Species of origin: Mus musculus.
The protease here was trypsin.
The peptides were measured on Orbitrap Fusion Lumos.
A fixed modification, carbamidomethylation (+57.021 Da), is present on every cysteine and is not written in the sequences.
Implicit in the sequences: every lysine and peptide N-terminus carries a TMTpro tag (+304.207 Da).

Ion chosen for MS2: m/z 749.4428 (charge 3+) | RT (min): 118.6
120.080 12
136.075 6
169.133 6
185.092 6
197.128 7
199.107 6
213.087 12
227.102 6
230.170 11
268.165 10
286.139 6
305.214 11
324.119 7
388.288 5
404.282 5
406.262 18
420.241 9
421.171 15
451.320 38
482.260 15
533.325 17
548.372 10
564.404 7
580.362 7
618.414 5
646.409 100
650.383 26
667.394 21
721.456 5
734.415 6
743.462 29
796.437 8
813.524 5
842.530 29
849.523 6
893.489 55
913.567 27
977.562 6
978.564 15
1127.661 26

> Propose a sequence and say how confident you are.
DLLPVAVDILPESEK (confidence 0.99)

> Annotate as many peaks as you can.
451.320: y1 | 580.362: y2 | 667.394: y3 | 796.437: y4 | 893.489: y5 | 420.241: b1 | 533.325: b2 | 646.409: b3 | 743.462: b4 | 842.530: b5 | 913.567: b6 | 1127.661: b8 | 618.414: a3 | 169.133: int PV-CO | 197.128: int PV | 199.107: int PE-CO | 227.102: int PE | 268.165: int PVA | 286.139: int AVD | 482.260: int PVAVD | 305.214: whole tag

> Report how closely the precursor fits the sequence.
Theory gives m/z 749.4428; the error is then 0.0 ppm.

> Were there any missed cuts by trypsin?
Zero missed sites.

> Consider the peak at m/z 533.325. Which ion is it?
At m/z 533.325 the ion is b2, which denotes the first 2 residues (DL), charge 1+.